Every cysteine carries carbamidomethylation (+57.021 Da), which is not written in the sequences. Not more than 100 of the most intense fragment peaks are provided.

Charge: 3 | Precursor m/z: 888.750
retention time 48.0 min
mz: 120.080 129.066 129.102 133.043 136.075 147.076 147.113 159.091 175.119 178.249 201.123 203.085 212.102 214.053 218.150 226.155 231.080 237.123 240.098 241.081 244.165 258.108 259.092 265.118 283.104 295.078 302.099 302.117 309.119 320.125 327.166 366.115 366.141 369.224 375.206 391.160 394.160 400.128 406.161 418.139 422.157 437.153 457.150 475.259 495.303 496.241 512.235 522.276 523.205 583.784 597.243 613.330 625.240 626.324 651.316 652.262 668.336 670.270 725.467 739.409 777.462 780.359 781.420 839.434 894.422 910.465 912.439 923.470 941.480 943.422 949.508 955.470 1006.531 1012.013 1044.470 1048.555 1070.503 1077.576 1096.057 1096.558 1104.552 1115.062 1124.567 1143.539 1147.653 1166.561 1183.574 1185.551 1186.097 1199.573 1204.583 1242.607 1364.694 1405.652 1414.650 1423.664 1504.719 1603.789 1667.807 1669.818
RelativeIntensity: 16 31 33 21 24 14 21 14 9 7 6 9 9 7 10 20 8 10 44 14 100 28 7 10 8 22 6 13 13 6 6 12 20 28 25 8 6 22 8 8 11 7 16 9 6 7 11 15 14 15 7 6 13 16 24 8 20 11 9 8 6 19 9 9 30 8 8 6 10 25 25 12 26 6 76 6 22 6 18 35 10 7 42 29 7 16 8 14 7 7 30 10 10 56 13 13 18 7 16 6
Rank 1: M[Oxidation]M[Oxidation]AAGFDIKPTQSAICAVMLYDAK (0.90)
Theoretical neutral mass: 2663.2467 Da; Protein's organism: Prevotella intermedia; Precursor neutral mass: 2663.228 Da; Residues the ladder does not order: G5-K9, P10-A14, V18-L20
Matched peaks:
m/z 120.080: imm(F)
m/z 129.102: y1-H2O
m/z 133.043: imm(C(cam))
m/z 136.075: imm(Y)
m/z 147.113: y1
m/z 201.123: y2-NH3
m/z 218.150: y2
m/z 231.080: b2-CH4SO
m/z 295.078: b2
m/z 302.117: b3-CH4SO
m/z 366.115: b3
m/z 437.153: b4
m/z 496.241: y4
m/z 583.784: y10-NH3++
m/z 839.434: y7
m/z 910.465: y8
m/z 1070.503: y9
m/z 1166.561: b21++
m/z 1183.574: y10
m/z 1667.807: y15
Another precursor seems to contribute: EQCGPALRPIEGDVVTYEEFMPK/3 at m/z 889.09, with y2 244.165, b2 258.108, y3 375.206, b3 418.139, y4 522.276, y5 651.316, y6 780.359, b8 912.439, y7 943.422, y8 1044.470, y9 1143.539, y10 1242.607, y12 1414.650, b13 1423.664

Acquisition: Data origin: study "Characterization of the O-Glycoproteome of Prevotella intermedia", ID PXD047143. Species sampled: Prevotella intermedia ATCC 25611 = DSM 20706. Sample details: strain: ATCC 25611. Peptides were generated by digestion with trypsin. The mass spectrometer used for acquisition was Orbitrap Fusion Lumos.